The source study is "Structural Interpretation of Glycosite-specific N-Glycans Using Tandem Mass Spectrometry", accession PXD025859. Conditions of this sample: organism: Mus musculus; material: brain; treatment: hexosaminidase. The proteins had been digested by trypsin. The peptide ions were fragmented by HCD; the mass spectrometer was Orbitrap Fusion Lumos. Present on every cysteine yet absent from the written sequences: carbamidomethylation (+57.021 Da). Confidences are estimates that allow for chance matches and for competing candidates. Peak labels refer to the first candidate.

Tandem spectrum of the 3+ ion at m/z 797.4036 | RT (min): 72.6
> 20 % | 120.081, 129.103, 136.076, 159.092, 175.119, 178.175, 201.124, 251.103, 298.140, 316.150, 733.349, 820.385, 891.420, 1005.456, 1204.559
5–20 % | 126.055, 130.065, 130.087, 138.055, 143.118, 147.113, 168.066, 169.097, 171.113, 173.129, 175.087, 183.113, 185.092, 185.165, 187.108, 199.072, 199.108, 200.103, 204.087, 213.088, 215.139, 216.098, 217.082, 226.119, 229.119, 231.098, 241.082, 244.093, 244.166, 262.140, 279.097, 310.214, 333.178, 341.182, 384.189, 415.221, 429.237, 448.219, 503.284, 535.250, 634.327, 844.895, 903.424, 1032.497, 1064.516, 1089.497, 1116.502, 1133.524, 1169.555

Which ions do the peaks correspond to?
mz,ion
147.113,y(1) +K
262.140,y(2) +D
448.219,y(3) +W
535.250,y(4) +S
733.349,y(6) +PT
820.385,y(7) +S
891.420,y(8) +A
1005.456,y(9) +N
1133.524,y(10) +Q
1204.559,y(11) +A
187.108,b(2) +VS
316.150,b(3) +E
415.221,b(4) +V
129.103,y(1)-H2O
130.087,y(1)-NH3
216.098,y(3)-NH3 2+
1116.502,y(10)-NH3
169.097,b(2)-H2O
298.140,b(3)-H2O
429.237,internal-SEVI
159.092,imm. W

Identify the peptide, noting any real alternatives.
1) VSEVIGTVSNTVAQNASPTSWDK 99%

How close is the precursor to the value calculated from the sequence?
The calculated m/z is 797.3993, so the error is +5.4 ppm.